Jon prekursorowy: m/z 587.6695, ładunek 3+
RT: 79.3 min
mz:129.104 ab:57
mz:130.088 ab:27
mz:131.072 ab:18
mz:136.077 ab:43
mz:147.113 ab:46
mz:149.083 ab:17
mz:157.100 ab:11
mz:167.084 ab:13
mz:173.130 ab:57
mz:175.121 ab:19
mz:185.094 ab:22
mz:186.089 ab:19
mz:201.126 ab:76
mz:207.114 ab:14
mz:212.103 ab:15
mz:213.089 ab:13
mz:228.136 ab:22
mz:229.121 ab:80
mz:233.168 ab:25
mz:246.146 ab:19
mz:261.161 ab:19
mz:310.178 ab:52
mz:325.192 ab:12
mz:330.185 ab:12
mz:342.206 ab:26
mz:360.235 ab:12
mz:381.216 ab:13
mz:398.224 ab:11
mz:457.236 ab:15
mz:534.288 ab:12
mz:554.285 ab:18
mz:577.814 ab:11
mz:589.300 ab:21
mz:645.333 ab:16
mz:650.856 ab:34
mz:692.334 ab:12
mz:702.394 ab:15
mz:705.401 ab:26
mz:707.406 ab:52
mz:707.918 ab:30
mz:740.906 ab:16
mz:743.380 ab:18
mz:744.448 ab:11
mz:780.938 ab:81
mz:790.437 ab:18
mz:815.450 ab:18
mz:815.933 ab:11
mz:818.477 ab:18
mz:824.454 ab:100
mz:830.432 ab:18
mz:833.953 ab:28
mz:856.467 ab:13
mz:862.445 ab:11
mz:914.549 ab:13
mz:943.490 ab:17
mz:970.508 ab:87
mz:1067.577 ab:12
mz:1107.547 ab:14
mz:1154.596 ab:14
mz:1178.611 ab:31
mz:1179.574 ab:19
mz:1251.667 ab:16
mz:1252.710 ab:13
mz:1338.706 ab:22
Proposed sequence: LSFLNRPDLPNLAYK
Certainty: confident
Alternatives: none in contention
Modified residues: none; Formula: C82H129N21O22; Theoretical neutral mass: 1759.9621 Da; Mass error: +13.9 ppm; Intensity explained: 57%; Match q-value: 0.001; Source protein: Palmitoyl-protein thioesterase ABHD10, mitochondrial (ABHD10, Q9NUJ1); Residues: 55-69; Protein's organism: Homo sapiens; Neutral mass: 1759.987 Da; Stretches of unproven order: N5-D8, P10-L12
Interpreted peaks:
m/z 129.10: y1-H2O
m/z 130.09: y1-NH3
m/z 136.08: imm Y
m/z 147.11: y1
m/z 173.13: a2
m/z 185.09: internal-PD-CO
m/z 201.13: b2
m/z 212.10: internal-PN
m/z 213.09: internal-PD
m/z 228.14: internal-LN
m/z 229.12: internal-DL
m/z 233.17: internal-FL-CO
m/z 261.16: internal-FL
m/z 310.18: y2
m/z 325.19: internal-LPN
m/z 330.19: b3-H2O
m/z 381.22: y3
m/z 650.86: y11++
m/z 705.40: y6
m/z 707.41: y12++
m/z 780.94: y13++
m/z 815.45: y14-H2O++
m/z 815.93: y14-NH3++
m/z 818.48: y7
m/z 824.45: y14++
m/z 943.49: b8

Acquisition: Organism(s): Homo sapiens. The sample: strain: HK-2; material: cells; treatment: sodium oxalate. Digestion was done with trypsin. The fragmentation method was HCD, and the measurements were made on Q Exactive.